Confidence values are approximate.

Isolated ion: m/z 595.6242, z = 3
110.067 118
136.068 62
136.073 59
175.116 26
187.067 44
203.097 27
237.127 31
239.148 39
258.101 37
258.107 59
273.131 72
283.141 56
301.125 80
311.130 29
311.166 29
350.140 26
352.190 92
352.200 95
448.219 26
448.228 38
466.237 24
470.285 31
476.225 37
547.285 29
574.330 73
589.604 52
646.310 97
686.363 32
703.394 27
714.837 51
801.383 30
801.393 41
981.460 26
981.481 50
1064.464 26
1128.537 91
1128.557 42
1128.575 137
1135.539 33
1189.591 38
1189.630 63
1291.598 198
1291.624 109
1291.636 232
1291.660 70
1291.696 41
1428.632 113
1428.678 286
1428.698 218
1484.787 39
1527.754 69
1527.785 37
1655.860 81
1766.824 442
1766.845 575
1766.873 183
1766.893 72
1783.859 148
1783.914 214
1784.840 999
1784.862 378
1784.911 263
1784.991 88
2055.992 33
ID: EGAVHYFYDESGVRR
Estimated confidence: 99%
Modifications: none
Molecular formula: C79H113N23O25
Precursor mass error: +12.9 ppm
Explained intensity: 35%
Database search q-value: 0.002
Neutral mass: 1783.851 Da
Residues the ladder does not order: E1-G2, Y8-D9, S11-R14
Labelled peaks: 136.073 (immonium Y) | 175.116 (y1+) | 187.067 (b2+) | 258.107 (b3+) | 352.200 (y6++) | 470.285 (y4-NH3+) | 476.225 (b5-H2O+) | 574.330 (y5+) | 589.604 (parent-H2O+++) | 646.310 (y10++) | 686.363 (y6-NH3+) | 703.394 (y6+) | 714.837 (y11++) | 801.383 (y7-NH3+) | 981.481 (y8+) | 1064.464 (b9-H2O+) | 1128.537 (y9+) | 1291.598 (y10+) | 1428.678 (y11+) | 1527.754 (y12+) | 1784.840 (parent+)

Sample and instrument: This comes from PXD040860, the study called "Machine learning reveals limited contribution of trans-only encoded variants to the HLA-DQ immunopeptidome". The material is from Homo sapiens. Experimental condition: run type: fraction series; strain: IHW09061; material: HLA-homozygous B lymphoblastoid cells; medium: RPMI with 15% fetal bovine serum and sodium pyruvate; extract: HLA-DQ-bound peptides (SPVL3 antibody affinity eluate); fraction: RP-HPLC fraction 19. The spectra come from peptides that were not subjected to protease digestion. The measurements were made on TripleTOF 5600.